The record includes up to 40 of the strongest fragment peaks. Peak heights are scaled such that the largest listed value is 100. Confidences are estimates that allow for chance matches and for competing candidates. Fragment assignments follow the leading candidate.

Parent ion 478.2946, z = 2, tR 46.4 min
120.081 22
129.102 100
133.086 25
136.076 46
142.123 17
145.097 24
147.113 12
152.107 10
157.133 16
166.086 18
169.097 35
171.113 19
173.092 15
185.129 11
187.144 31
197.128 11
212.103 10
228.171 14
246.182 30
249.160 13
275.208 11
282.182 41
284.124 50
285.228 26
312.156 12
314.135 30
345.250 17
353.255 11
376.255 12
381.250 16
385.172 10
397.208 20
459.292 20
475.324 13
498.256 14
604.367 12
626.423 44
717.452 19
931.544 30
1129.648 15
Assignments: 246.18 [y2]; 345.25 [y3]; 626.42 [y6]; 498.26 [b5]; 228.17 [y2-H2O]; 197.13 [b2-H2O]; 312.16 [b3-H2O]; 187.14 [a2]
Match: LTDPAIVKV
Estimated probability: 99%
PTMs: none
Intensity explained: 19%
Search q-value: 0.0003
Protein's organism: Homo sapiens
Order not fixed by the main ion series: L1-D3, P4-A5, K8-V9

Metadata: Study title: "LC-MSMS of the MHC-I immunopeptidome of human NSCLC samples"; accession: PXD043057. The sample was taken from Homo sapiens. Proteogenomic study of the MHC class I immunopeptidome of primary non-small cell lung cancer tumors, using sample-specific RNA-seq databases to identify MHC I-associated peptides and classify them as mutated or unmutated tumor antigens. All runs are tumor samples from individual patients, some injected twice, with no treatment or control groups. Experimental condition: material: lung tumor tissue; clinical group: non-small cell lung carcinoma; extract: MHC class I immunoprecipitation (W6/32), eluted peptides. No protease was used to prepare these peptides. Recorded on orbitrap.